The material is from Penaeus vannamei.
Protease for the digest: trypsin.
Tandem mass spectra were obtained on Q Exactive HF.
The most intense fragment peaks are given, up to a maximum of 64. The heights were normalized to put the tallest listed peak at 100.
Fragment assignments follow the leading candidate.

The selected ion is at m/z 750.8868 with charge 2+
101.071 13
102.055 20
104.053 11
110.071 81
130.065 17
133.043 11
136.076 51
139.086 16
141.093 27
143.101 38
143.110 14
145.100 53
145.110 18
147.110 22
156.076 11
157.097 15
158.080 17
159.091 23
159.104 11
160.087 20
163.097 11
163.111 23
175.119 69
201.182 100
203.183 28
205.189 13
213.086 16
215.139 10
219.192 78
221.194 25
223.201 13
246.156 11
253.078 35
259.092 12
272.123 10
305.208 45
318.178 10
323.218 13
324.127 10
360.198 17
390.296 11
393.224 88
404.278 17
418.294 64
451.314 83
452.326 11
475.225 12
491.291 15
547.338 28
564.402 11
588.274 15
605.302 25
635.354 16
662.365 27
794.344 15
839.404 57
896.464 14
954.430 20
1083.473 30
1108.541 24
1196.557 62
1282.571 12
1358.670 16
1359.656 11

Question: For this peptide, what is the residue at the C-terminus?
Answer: R, arginine.

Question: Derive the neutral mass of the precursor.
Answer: 1499.759 Da, found by subtracting 1.00728 from the m/z and multiplying the difference by 2.

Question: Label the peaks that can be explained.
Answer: 102.055 Imm-E, 175.119 y1, 246.156 y2, 390.296 a1, 393.224 y3, 418.294 b1, 547.338 b2, 588.274 y5-NH3, 605.302 y5, 662.365 b3, 839.404 y7, 896.464 b5, 954.430 y8, 1083.473 y9, 1108.541 b7

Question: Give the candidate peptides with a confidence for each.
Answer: [iTRAQ8plex]-LEDSFPDFAR, almost certain

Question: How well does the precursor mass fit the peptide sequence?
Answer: The expected m/z is 750.8854, making the error +1.8 ppm.

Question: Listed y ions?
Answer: y1, y2, y3, y5, y7, y8 and y9.

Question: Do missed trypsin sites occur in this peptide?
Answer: It has none.

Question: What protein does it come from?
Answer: Guanine nucleotide-binding protein G(s) subunit alpha (C7M84_011108, A0A423T222), residues 377 to 386 (not unique: other genes encoding it, 2).